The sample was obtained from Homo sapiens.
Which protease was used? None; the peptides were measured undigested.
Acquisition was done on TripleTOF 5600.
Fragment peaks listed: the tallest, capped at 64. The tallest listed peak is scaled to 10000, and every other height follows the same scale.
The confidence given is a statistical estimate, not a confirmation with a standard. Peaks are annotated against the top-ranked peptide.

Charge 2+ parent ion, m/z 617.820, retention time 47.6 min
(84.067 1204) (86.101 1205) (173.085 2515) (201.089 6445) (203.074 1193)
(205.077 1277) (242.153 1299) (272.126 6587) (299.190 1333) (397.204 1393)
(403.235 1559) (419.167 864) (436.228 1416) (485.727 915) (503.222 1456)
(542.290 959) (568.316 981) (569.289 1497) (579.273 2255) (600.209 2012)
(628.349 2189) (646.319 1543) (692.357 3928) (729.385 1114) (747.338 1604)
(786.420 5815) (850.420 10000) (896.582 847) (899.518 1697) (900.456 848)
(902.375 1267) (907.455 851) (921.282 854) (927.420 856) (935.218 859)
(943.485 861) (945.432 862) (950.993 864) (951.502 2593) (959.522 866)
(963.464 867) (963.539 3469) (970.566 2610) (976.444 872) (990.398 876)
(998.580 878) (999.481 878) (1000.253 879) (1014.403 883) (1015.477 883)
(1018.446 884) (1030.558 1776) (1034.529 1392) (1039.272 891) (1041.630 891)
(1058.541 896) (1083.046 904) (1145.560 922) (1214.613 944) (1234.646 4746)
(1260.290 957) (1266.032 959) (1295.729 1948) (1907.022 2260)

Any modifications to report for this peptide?
Yes, namely oxidation on M8.

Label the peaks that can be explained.
579.273 → y4
692.357 → y5
397.204 → y6^2
850.420 → y7
1034.529 → y9
201.089 → b2
272.126 → b3
899.518 → y8-64
1145.560 → y10-18
242.153 → ALG internal

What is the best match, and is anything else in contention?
{"AEALGTLM(ox)RAW": "98%"}

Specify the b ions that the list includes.
b2 and b3.